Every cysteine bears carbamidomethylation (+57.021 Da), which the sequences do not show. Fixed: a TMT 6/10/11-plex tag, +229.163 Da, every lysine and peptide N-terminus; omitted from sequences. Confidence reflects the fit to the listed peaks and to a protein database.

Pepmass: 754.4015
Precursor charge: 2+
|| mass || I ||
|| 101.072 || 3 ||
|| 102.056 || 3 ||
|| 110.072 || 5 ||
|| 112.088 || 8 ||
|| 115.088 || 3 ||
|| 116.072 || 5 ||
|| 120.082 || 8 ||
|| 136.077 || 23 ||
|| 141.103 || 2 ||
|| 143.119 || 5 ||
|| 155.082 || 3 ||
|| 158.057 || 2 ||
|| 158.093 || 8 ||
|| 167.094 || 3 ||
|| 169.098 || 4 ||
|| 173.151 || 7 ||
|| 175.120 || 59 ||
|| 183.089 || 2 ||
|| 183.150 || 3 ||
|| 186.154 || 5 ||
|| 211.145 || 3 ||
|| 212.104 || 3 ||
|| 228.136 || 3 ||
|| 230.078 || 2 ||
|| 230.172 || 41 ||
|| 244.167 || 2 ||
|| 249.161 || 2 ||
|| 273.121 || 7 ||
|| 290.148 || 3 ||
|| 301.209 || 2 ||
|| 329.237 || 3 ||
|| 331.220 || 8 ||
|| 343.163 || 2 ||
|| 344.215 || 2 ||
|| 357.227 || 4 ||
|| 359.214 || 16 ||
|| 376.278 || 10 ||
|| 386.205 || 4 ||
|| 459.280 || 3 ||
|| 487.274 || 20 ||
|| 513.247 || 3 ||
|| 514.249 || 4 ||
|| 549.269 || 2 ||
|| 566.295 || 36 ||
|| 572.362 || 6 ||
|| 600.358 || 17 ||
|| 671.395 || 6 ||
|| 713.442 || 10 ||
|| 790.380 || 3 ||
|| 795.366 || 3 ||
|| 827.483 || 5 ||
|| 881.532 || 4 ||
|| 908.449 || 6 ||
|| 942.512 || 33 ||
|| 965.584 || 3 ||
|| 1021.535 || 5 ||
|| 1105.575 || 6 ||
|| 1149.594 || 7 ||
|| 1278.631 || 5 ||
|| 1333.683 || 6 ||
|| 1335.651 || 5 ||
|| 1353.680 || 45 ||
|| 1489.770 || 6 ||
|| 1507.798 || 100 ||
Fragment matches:
- 175.120: y1 +R
- 290.148: y2 +D
- 566.295: y4 +YL
- 795.366: y6 +ND
- 908.449: y7 +L
- 1021.535: y8 +I
- 1149.594: y9 +Q
- 359.214: b1 +E
- 487.274: b2 +Q
- 600.358: b3 +I
- 713.442: b4 +L
- 827.483: b5 +N
- 942.512: b6 +D
- 1105.575: b7 +Y
- 1333.683: b9 +LD
- 158.093: y1-17
- 273.121: y2-17
- 386.205: y3-17
- 549.269: y4-17
- 331.220: a1
- 459.280: a2
- 572.362: a3
- 1507.798: prec
- 228.136: int(LN)
- 230.078: int(ND)
- 343.163: int(LND)
- 101.072: imm Q
- 102.056: imm E
- 112.088: imm R-17
- 136.077: imm Y
- 230.172: whole tag
Rank 1: EQILNDYLDR, secure
Calculated monoisotopic mass: 1506.7881 Da; Intensity explained: 73%; Bond coverage: 9 of 9; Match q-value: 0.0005; Source protein: Transcription termination/antitermination protein NusA (nusA, Q0K9B8); Protein positions: 127-136; Species: Cupriavidus necator; Neutral mass: 1506.788 Da; Order not fixed by the main ion series: none

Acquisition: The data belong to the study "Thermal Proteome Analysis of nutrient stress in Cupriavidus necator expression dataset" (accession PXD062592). The biological material was derived from Cupriavidus necator H16. Sample conditions: strain: H16; material: cells. Proteolysis was carried out with trypsin. For these measurements the instrument was Q Exactive. Note that fragments of known charge are reported as if singly charged.